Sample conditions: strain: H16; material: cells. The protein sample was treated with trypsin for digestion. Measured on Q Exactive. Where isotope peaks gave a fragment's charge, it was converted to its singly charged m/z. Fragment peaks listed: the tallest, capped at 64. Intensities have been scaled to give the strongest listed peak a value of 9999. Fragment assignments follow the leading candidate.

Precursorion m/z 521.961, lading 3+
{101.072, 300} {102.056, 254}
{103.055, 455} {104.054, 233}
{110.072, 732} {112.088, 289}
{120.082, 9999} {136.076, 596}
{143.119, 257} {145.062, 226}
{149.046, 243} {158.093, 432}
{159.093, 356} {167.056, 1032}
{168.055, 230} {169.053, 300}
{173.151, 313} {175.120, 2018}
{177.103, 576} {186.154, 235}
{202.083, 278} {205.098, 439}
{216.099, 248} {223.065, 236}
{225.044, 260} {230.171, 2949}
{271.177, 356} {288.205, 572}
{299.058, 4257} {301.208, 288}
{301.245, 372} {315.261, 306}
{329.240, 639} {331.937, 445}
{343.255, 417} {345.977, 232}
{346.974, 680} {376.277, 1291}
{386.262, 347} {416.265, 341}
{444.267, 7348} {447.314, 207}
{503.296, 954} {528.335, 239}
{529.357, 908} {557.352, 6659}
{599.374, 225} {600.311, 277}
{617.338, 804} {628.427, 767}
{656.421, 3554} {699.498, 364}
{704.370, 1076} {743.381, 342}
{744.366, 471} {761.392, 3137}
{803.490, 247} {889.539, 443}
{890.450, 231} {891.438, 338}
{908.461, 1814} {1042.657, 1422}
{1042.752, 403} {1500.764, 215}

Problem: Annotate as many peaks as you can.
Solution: 101.07 = Q immonium, 112.09 = R-NH3 immonium, 120.08 = F immonium, 145.06 = internal GS, 158.09 = y1-NH3, 175.12 = y1, 177.10 = internal FG-CO, 202.08 = internal SN, 205.10 = internal FG, 216.10 = internal SQ, 230.17 = whole tag, 271.18 = y2-NH3, 288.21 = y2, 301.25 = a1, 329.24 = b1, 416.27 = y3, 444.27 = b2, 503.30 = y4, 529.36 = a3, 557.35 = b3, 600.31 = y5-NH3, 617.34 = y5, 628.43 = a4, 656.42 = b4, 704.37 = y6, 743.38 = y7-H2O, 744.37 = y7-NH3, 761.39 = y7, 803.49 = b5, 890.45 = y8-H2O, 891.44 = y8-NH3, 908.46 = y8

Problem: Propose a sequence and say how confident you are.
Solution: (tmt)-VDLVFGSNSQLR
Confidence: almost certain

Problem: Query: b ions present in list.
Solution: b1, b2, b3, b4 and b5.

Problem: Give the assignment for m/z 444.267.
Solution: The ion observed at m/z 444.267 is b2. It represents the first 2 residues (VD), charge 1+.

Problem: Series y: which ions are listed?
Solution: y1, y2, y3, y4, y5, y6, y7 and y8.

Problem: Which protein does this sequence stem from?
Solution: Catalase-peroxidase (katG, Q0K815), residues 705 to 716.